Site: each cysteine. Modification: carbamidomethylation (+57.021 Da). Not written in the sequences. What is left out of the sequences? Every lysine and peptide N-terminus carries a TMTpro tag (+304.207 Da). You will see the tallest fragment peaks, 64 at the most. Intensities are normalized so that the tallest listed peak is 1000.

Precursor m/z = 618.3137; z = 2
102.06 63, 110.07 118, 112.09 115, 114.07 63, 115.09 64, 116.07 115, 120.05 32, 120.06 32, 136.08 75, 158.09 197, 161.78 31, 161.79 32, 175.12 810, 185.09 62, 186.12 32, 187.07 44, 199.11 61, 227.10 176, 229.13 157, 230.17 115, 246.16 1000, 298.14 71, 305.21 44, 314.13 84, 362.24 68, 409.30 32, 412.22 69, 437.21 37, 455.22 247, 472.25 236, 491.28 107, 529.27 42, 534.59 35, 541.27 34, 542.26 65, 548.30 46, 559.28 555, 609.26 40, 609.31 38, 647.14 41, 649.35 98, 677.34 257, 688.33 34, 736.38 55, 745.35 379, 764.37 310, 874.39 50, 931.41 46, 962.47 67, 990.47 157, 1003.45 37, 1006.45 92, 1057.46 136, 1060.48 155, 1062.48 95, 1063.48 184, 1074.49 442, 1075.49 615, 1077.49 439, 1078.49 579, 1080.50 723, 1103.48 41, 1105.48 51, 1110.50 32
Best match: GEGESPQ[Deamidated]AR (prob. 99%)
Modifications: deamidation on Q7 | Molecular formula: C44[13C]7H83N13[15N]2O20 | Explained intensity: 55% | Cleavages seen: 7 of 8 | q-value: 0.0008 | Source protein: Vinculin (VCL, P18206) | Protein's organism: Homo sapiens | Order not shown by the fragments: P6-Q7
Peak assignments: y1 175.12; y2 246.16; y4 472.25; y5 559.28; y6 688.33; y7 745.35; y8 874.39; b1 362.24; b2 491.28; b3 548.30; b4 677.34; b5 764.37; b7 990.47; y1-NH3 158.09; y2-NH3 229.13; y4-NH3 455.22; y5-H2O 541.27; y5-NH3 542.26; a4 649.35; a5 736.38; a7 962.47; precursor-H2O(2+) 609.31; int. SP 185.09; int. EG 187.07; int. PQ[Deamidated]-CO 199.11; int. PQ[Deamidated] 227.10; int. PQ[Deamidated]A 298.14; int. ESP 314.13; immonium E 102.06; immonium R-NH3 112.09; whole tag 305.21

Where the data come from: Sample source (organism): Homo sapiens. Sample conditions: strain: PC3; fraction: 12. Cleavage enzyme: trypsin. Acquired on Q Exactive with HCD.